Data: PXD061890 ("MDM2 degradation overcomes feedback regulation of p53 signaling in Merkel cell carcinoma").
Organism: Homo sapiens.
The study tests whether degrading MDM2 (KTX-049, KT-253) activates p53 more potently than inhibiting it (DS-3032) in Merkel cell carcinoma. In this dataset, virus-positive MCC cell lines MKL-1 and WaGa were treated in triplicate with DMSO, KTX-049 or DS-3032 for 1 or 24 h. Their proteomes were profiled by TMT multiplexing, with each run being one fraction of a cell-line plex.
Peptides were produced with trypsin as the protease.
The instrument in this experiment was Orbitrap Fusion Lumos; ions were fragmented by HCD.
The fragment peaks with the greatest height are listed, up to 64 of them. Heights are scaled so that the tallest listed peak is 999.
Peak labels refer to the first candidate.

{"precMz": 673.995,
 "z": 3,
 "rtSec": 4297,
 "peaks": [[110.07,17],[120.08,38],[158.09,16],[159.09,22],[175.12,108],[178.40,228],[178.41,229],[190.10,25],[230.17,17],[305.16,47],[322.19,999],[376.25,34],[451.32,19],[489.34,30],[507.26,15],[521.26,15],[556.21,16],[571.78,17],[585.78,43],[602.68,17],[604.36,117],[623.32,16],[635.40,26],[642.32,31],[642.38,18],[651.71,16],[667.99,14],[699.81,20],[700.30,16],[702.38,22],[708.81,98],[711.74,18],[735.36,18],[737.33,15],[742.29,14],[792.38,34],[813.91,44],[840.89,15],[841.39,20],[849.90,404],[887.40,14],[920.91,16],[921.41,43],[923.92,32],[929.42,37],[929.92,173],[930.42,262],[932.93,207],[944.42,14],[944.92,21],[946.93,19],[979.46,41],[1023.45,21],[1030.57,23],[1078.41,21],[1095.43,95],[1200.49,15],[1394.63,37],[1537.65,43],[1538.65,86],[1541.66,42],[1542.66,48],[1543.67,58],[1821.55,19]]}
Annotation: [(175.12, "y1"), (322.19, "y2"), (737.33, "y5"), (979.46, "y7"), (708.81, "y11(2+)"), (376.25, "b1"), (489.34, "b2"), (604.36, "b3"), (158.09, "y1-17"), (305.16, "y2-17"), (1200.49, "y9-17"), (699.81, "y11-18(2+)"), (700.30, "y11-17(2+)"), (667.99, "precursor-18(3+)"), (120.08, "immonium F"), (159.09, "immonium W")]
Interpretation: (tmtpro)-ALDQASEEIWNDFR + a sodium ion in place of a proton (+21.982 Da) (site open) (90%)
Species: Homo sapiens | Neutral mass: 2018.963 Da